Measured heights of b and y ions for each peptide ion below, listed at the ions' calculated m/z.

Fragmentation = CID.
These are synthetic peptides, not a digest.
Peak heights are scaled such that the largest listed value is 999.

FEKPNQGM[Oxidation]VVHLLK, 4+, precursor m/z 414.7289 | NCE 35
147.113 62 y1
170.785 52 y4(3+)
187.144 37 y3(2+)
203.110 8 b3(2+)
203.808 14 y5(3+)
236.830 23 y6(3+)
255.674 112 y4(2+)
260.197 76 y2
277.118 257 b2
305.208 58 y5(2+)
308.658 184 b5(2+)
354.742 98 y6(2+)
372.687 140 b6(2+)
373.281 146 y3
401.198 129 b7(2+)
405.213 266 b3
417.901 19 y11(3+)
428.260 122 y7(2+)
428.545 122 b11(3+)
456.770 783 y8(2+)
460.599 967 y12(3+)
466.240 229 b12(3+)
474.716 155 b8(2+)
502.266 83 b4
503.613 999 y13(3+)
503.934 999 b13(3+)
510.340 544 y4
520.800 139 y9(2+)
524.250 107 b9(2+)
577.821 19 y10(2+)
609.408 147 y5
616.309 64 b5
626.348 519 y11(2+)
642.314 85 b11(2+)
690.395 15 y12(2+)
698.856 127 b12(2+)
708.477 71 y6
744.367 9 b6
755.398 10 b13(2+)
801.389 10 b7
855.512 6 y7
912.534 11 y8
948.424 6 b8
1047.493 1 b9
1146.561 2 b10

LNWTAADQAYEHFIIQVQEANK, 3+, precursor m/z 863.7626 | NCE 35
261.156 13 y2
295.151 4 y5(2+)
332.193 14 y3
414.214 50 b3
461.235 42 y4
465.256 28 y8(2+)
515.261 48 b4
586.298 50 b5
589.294 100 y5
595.332 11 y10(2+)
657.336 19 b6
663.862 34 y11(2+)
688.362 113 y6
700.815 53 b12(2+)
728.383 62 y12(2+)
772.362 44 b7
774.349 158 b13(2+)
809.915 174 y13(2+)
816.421 251 y7
830.891 298 b14(2+)
845.433 283 y14(2+)
887.433 98 b15(2+)
900.421 80 b8
909.463 102 y15(2+)
929.505 344 y8
951.463 154 b16(2+)
966.976 344 y16(2+)
971.458 71 b9
1000.997 209 b17(2+)
1002.495 430 y17(2+)
1038.013 778 y18(2+)
1042.589 80 y9
1065.026 75 b18(2+)
1088.537 872 y19(2+)
1129.547 68 b19(2+)
1134.521 18 b10
1165.066 109 b20(2+)
1181.577 999 y20(2+)
1189.658 29 y10
1222.088 45 b21(2+)
1238.598 69 y21(2+)
1263.564 27 b11
1326.716 11 y11
1400.623 2 b12
1547.691 3 b13
1618.822 3 y13
1660.775 21 b14
1689.859 2 y14
1773.859 8 b15
1817.918 2 y15

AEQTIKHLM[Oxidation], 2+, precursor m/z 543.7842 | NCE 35
166.053 223 y1
201.087 237 b2
272.649 3 y4(2+)
279.137 418 y2
329.146 191 b3
329.191 191 y5(2+)
336.190 1 b6(2+)
404.719 158 b7(2+)
416.196 653 y3
430.193 233 b4
443.744 999 y7(2+)
461.261 567 b8(2+)
508.266 336 y8(2+)
544.291 2 y4
657.375 559 y5
671.372 6 b6
758.423 902 y6
808.431 90 b7
886.482 229 y7
921.515 520 b8
1015.524 2 y8

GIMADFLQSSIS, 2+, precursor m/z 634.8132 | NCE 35
219.134 52 y2
302.153 133 b3
306.166 35 y3
373.190 205 b4
393.198 313 y4
488.217 999 b5
521.257 828 y5
635.286 19 b6
748.370 365 b7
781.409 275 y7
876.428 495 b8
896.436 215 y8
963.460 34 b9
967.473 101 y9
1050.492 214 b10
1098.514 53 y10
1163.577 68 b11
1211.598 16 y11

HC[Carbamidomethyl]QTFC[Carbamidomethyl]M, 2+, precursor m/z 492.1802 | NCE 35
150.058 133 y1
264.105 5 b4(2+)
298.097 6 b2
310.089 704 y2
337.639 55 b5(2+)
417.655 562 b6(2+)
426.155 53 b3
457.157 138 y3
527.203 136 b4
558.205 42 y4
674.271 963 b5
686.264 10 y5
834.302 999 b6
846.294 2 y6

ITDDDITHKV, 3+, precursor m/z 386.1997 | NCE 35
118.086 5 y1
192.124 3 y3(2+)
215.139 80 b2
242.648 15 y4(2+)
246.181 16 y2
299.190 95 y5(2+)
330.166 9 b3
356.703 36 y6(2+)
383.240 1 y3
414.217 45 y7(2+)
445.193 10 b4
456.209 16 b8(2+)
471.730 441 y8(2+)
484.288 43 y4
520.256 28 b9(2+)
522.254 999 y9(2+)
560.220 49 b5
597.372 12 y5
673.304 11 b6
712.399 4 y6
827.426 5 y7
911.411 1 b8
942.453 1 y8

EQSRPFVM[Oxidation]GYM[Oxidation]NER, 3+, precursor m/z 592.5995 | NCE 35
175.119 24 y1
251.124 6 b4(2+)
258.108 22 b2
283.124 18 y4(2+)
304.162 37 y2
345.140 4 b3
364.655 167 y5(2+)
373.185 12 b6(2+)
393.166 196 y6(2+)
418.204 169 y3
422.719 20 b7(2+)
466.684 541 y7(2+)
496.237 42 b8(2+)
501.242 50 b4
516.218 366 y8(2+)
524.748 20 b9(2+)
565.240 999 y4
598.294 13 b5
638.278 406 y10(2+)
716.329 135 y11(2+)
728.303 257 y5
736.818 3 b12(2+)
745.363 14 b6
759.845 360 y12(2+)
785.325 684 y6
801.340 8 b13(2+)
823.874 8 y13(2+)
844.431 25 b7
932.360 305 y7
991.467 4 b8
1031.428 108 y8
1048.488 2 b9
1178.497 3 y9
1211.551 1 b10

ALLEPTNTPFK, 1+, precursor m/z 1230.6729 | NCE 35
391.234 132 y3
427.255 22 b4
492.282 127 y4
524.308 8 b5
606.325 101 y5
625.356 53 b6
707.372 24 y6
739.398 23 b7
804.425 999 y7
840.446 123 b8
933.468 61 y8
937.499 10 b9
1046.552 59 y9
1084.567 11 b10
1159.636 4 y10

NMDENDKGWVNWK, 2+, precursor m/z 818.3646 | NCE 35
246.091 68 b2
333.192 212 y2
361.118 67 b3
395.206 20 y6(2+)
447.235 450 y3
452.677 20 b8(2+)
459.253 24 y7(2+)
490.160 84 b4
545.717 21 b9(2+)
546.303 430 y4
573.788 97 y9(2+)
595.251 22 b10(2+)
604.203 49 b5
638.309 422 y10(2+)
652.272 69 b11(2+)
695.823 709 y11(2+)
719.230 345 b6
732.383 251 y5
745.312 169 b12(2+)
761.343 348 y12(2+)
789.404 999 y6
847.325 88 b7
904.346 105 b8
917.499 689 y7
1032.526 171 y8
1090.426 281 b9
1146.569 366 y9
1189.494 487 b10
1275.612 220 y10
1303.537 329 b11
1390.639 273 y11
1489.616 166 b12

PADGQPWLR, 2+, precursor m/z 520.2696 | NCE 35
169.097 136 b2
175.119 64 y1
284.124 187 b3
286.171 19 y4(2+)
288.203 133 y2
341.146 48 b4
350.200 10 y5(2+)
378.711 103 y6(2+)
436.225 102 y7(2+)
469.204 409 b5
471.743 29 y8(2+)
474.282 56 y3
566.257 21 b6
571.335 999 y4
699.394 72 y5
752.336 99 b7
756.415 265 y6
865.420 64 b8
871.442 822 y7
942.479 201 y8

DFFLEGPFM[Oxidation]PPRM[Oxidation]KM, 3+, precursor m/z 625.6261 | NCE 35
213.098 15 y3(2+)
263.103 83 b2
278.153 51 y2
291.149 1 y4(2+)
388.201 47 y6(2+)
410.171 225 b3
425.189 14 y3
523.255 184 b4
535.253 58 y8(2+)
581.290 77 y4
583.780 259 y9(2+)
612.290 999 y10(2+)
652.298 256 b5
676.812 847 y11(2+)
678.343 193 y5
709.319 102 b6
733.354 544 y12(2+)
775.395 49 y6
799.363 88 b13(2+)
806.888 560 y13(2+)
880.422 8 y14(2+)
922.431 72 y7
953.440 19 b8
1069.499 1 y8
1100.476 144 b9
1166.552 2 y9
1197.529 1 b10
1294.581 2 b11

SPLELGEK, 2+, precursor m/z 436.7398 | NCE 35
147.113 41 y1
185.092 160 b2
276.155 23 y2
288.155 13 y5(2+)
298.176 131 b3
333.177 187 y3
344.697 181 y6(2+)
393.224 999 y7(2+)
446.261 292 y4
540.303 90 b5
575.304 500 y5
597.324 29 b6
688.388 668 y6
726.367 86 b7
785.440 36 y7

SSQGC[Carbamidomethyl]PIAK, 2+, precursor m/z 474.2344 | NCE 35
147.113 43 y1
175.071 97 b2
218.150 66 y2
303.130 43 b3
323.173 22 y6(2+)
331.234 20 y3
360.151 89 b4
387.202 999 y7(2+)
428.287 237 y4
430.718 143 y8(2+)
520.182 85 b5
588.317 92 y5
617.235 23 b6
645.339 846 y6
730.319 54 b7
773.397 154 y7
801.356 75 b8
860.429 4 y8

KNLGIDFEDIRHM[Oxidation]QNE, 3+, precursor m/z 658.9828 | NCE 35
243.145 12 b2
262.103 20 y2
321.184 4 b6(2+)
356.229 22 b3
390.162 27 y3
413.251 3 b4
415.682 4 y6(2+)
459.240 3 b8(2+)
472.224 230 y7(2+)
516.753 1 b9(2+)
526.335 14 b5
529.738 52 y8(2+)
537.197 48 y4
573.295 4 b10(2+)
594.259 15 y9(2+)
641.362 134 b6
651.346 22 b11(2+)
667.793 83 y10(2+)
674.256 32 y5
719.875 122 b12(2+)
725.307 94 y11(2+)
781.849 40 y12(2+)
788.430 12 b7
793.393 71 b13(2+)
810.360 284 y13(2+)
830.357 36 y6
857.422 106 b14(2+)
866.902 305 y14(2+)
914.444 91 b15(2+)
917.473 23 b8
923.923 999 y15(2+)
943.441 18 y7
1032.500 161 b9
1058.468 16 y8
1145.584 3 b10
1187.511 7 y9
1301.685 3 b11
1334.579 10 y10
1438.744 1 b12
1449.606 10 y11
1619.712 2 y13